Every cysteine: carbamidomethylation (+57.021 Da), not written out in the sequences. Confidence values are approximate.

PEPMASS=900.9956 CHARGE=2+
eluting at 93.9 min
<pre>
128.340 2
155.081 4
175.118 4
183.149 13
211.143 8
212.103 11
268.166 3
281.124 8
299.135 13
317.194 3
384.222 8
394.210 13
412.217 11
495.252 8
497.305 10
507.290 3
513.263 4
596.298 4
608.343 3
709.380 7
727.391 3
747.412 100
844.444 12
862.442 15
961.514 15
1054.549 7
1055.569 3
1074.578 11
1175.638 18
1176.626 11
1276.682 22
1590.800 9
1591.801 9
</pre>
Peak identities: 155.081 = int. PG, 175.118 = y1, 183.149 = a2, 211.143 = b2, 212.103 = int. PGG, 268.166 = b3, 299.135 = int. PGGS, 317.194 = y3, 384.222 = a5, 394.210 = b5-H2O, 412.217 = b5, 507.290 = b6-H2O, 513.263 = int. PGGSLT, 608.343 = b7-H2O, 709.380 = b8-H2O, 727.391 = b8, 747.412 = y7, 844.444 = y17++, 862.442 = y8, 961.514 = y9, 1074.578 = y10, 1175.638 = y11, 1276.682 = y12
Assignment: LPGGSLTTLVDPGYLAAR, probability 0.99
Formula: C81H133N21O25; Error: -0.8 ppm; Matched intensity: 81%; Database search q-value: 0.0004

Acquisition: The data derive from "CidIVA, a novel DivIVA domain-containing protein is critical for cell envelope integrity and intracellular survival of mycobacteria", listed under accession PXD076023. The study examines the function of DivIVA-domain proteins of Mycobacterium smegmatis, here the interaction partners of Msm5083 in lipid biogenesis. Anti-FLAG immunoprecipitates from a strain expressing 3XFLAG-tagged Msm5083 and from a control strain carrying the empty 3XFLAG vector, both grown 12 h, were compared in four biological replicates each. Recorded for this sample: organism: Mycobacterium smegmatis; material: cell lysate immunoprecipitate; treatment: anti-FLAG pull-down; time: 12 h growth. For digestion, trypsin was used. For these measurements the instrument was orbitrap and fragmentation was done by HCD.